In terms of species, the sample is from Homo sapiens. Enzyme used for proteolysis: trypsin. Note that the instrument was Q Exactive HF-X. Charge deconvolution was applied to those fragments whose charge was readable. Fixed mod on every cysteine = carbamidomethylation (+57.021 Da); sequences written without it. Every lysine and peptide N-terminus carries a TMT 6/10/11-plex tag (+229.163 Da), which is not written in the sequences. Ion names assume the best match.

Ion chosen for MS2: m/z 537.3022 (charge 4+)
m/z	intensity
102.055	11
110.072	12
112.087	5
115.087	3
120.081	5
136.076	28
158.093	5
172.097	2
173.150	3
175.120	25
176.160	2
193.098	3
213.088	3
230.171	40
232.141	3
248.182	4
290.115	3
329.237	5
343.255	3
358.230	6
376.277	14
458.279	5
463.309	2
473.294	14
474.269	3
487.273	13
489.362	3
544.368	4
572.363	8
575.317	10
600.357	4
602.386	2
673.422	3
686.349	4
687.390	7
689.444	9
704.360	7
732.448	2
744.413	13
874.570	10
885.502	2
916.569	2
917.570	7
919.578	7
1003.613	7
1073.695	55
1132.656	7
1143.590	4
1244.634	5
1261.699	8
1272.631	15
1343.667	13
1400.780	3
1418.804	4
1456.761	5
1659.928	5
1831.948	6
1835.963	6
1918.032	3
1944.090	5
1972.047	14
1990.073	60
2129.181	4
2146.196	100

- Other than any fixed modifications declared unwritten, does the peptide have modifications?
  Nope.

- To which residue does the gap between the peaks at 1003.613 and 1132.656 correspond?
  Measured gap 129.043 versus residue mass 129.043: a match to glutamate (E).

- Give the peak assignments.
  {"immonium E": 102.055, "immonium R-NH3": 112.087, "y1-NH3": 158.093, "y1": 175.120, "cleaved tag": 230.171, "b1": 358.230, "b2": 487.273, "a3": 572.363, "b3": 600.357, "y3-NH3": 602.386, "y4-NH3": 673.422, "y6": 874.570, "b5": 885.502, "y7": 1003.613, "y8": 1132.656, "b7": 1143.590, "a8": 1244.634, "y9": 1261.699, "b8": 1272.631, "b9": 1343.667, "y10-NH3": 1400.780, "b10": 1456.761, "y12": 1659.928, "precursor": 2146.196}

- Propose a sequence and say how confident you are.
  QELEREEEALASKR
Reliability: 99%

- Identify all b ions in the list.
  b1, b2, b3, b5, b7, b8, b9 and b10.

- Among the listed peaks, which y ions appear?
  y1, y6, y7, y8, y9 and y12.

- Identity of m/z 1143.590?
  m/z 1143.590: b7, the first 7 residues (QELEREE), charge 1+.